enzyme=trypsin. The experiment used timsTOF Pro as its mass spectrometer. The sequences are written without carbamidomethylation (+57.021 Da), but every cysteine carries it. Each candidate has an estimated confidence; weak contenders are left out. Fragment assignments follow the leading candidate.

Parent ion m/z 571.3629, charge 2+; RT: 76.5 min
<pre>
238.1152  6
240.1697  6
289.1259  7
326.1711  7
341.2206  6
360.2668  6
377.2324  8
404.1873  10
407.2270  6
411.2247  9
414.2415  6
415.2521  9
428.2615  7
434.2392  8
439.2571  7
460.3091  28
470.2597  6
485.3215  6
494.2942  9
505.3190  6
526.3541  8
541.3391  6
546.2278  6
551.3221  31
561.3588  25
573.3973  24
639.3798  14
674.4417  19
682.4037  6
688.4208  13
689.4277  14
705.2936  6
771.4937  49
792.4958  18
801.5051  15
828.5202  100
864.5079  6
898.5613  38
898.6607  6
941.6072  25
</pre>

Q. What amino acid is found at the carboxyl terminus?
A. Lysine, symbol K.

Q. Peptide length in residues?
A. 11 amino acid residues.

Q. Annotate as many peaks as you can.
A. y4 = 460.3091, y5 +T = 561.3588, y6 +L = 674.4417, y7 +P = 771.4937, y8 +G = 828.5202, y9 +I = 941.6072, b7 = 682.4037, b9-H2O = 864.5079, internal LTTV = 415.2521

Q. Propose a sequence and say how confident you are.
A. SLIGPLTTVLK
Match probability: 99%

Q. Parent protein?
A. Fibulin-1 (fbln1, A0A8D0D4E3, Sander lucioperca), residues 652 to 662.